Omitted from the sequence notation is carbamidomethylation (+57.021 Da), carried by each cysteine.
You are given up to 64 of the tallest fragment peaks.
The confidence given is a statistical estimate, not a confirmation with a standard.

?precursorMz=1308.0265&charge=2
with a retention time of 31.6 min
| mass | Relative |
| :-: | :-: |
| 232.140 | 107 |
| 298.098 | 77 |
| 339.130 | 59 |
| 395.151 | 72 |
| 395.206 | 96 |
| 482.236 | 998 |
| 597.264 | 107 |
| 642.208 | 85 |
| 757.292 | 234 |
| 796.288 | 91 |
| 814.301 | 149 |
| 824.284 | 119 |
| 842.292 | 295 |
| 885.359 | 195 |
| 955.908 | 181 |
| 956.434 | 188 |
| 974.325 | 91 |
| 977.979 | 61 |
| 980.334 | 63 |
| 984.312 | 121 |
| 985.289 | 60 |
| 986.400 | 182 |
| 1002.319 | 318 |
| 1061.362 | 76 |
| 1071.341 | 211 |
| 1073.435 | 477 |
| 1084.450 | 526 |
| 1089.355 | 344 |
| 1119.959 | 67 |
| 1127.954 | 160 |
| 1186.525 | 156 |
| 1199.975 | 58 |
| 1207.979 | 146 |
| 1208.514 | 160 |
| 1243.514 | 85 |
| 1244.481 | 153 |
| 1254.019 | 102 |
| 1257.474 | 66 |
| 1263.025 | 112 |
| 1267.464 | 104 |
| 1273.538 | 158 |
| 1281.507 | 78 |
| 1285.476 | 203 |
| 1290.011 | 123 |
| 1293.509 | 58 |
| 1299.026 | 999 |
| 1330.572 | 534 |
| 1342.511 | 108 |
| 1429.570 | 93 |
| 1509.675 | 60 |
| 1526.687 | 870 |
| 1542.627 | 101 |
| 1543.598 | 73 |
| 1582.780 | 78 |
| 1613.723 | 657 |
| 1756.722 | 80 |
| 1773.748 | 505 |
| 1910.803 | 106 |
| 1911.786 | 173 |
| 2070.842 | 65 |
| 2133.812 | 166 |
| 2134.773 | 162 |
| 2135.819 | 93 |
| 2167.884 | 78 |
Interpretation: EACSPCHCSPVGSLSTQCDSYGR
Reliability: firm, 99%
Calculated monoisotopic mass: 2614.0305 Da
Error: +3.0 ppm
Share of listed intensity explained: 83%
Bonds covered: 20 of 22
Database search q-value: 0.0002
Order not shown by the fragments: P10-V11, G22-R23
Assigned peaks: precursor-H2O++ at 1299.026, y(4) at 482.236, y(14) at 1526.687, y(15) at 1613.723, y(12) at 1330.572, y(19)++ at 1084.450, y(16) at 1773.748, y(9) at 1073.435, b(9) at 1089.355, b(8) at 1002.319, b(7) at 842.292, y(6) at 757.292, b(9)-H2O at 1071.341, b(11) at 1285.476, y(7) at 885.359, y(8) at 986.400, y(17)++ at 955.908, b(19) at 2133.812, y(20)++ at 1127.954, y(11) at 1273.538, y(10) at 1186.525, a(7) at 814.301, y(21)++ at 1207.979, b(8)-H2O at 984.312, b(7)-H2O at 824.284, b(12) at 1342.511, y(5) at 597.264, y(2) at 232.140, y(17) at 1910.803, b(11)-H2O at 1267.464, b(14) at 1542.627, y(3) at 395.206, a(8) at 974.325, y(22)++ at 1243.514, PCHCS internal at 642.208, y(16)-NH3 at 1756.722, y(19) at 2167.884, CH internal at 298.098, a(9) at 1061.362, PCH internal at 395.151, a(11) at 1257.474, y(18) at 2070.842, y(14)-NH3 at 1509.675

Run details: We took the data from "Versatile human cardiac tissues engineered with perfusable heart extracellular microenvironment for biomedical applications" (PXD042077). Biological source: Sus scrofa domesticus. Decellularized porcine heart extracellular matrix (HEM) hydrogel, used as a scaffold for engineered human cardiac tissues, was profiled by bottom-up proteomics. The design tests reproducibility across production batches from one donor (A#1–A#3) and across different donor hearts (A, B, C). Porcine hearts decellularized and processed to ECM hydrogel; bottom-up proteomics digestion; LC-MS/MS on Q Exactive HF. Experimental condition: material: decellularized heart extracellular matrix hydrogel. The protein sample was treated with trypsin for digestion. Instrument = Q Exactive HF; fragmentation = HCD.